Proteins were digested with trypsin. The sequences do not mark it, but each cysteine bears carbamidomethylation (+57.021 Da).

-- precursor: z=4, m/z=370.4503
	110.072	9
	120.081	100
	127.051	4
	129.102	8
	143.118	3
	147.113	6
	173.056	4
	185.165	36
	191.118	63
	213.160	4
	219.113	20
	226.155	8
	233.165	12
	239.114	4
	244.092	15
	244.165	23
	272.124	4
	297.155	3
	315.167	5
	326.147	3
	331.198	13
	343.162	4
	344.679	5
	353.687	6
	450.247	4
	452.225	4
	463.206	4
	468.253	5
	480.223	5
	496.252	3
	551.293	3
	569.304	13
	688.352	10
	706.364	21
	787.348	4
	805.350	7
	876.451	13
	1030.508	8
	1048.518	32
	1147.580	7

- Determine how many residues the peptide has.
  14 residues in total.

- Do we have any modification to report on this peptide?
  None.

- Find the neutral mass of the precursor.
  The expression (m/z − 1.00728) × 4 evaluates to 1477.772 Da.

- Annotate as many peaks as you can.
  147.11 y1 +K, 244.17 y2 +P, 331.20 y3 +S, 468.25 y4 +H, 569.30 y5 +T, 706.36 y6 +H, 353.69 y6++, 496.25 y9++ +DAV, 1048.52 y10 +G, 1147.58 y11 +V, 219.11 b2 +AF, 129.10 y1-H2O, 226.16 y2-H2O, 450.25 y4-H2O, 551.29 y5-H2O, 688.35 y6-H2O, 344.68 y6-H2O++, 1030.51 y10-H2O, 191.12 a2, 173.06 GD internal, 185.17 LV-CO internal, 213.16 LV internal, 239.11 HT internal, 244.09 GDA internal, 272.12 VGD internal, 326.15 THS internal, 343.16 VGDA internal, 463.21 HTHS internal, 110.07 immonium H, 120.08 immonium F

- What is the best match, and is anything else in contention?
  1) AFLVGDAVHTHSPK | 99%

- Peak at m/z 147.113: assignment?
  Assignment for m/z 147.113: y1, i.e. the last residue (K), charge 1+.

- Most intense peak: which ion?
  The peak at m/z 120.081 comes from immonium F, that is, the immonium ion of phenylalanine.

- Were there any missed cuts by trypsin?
  None present.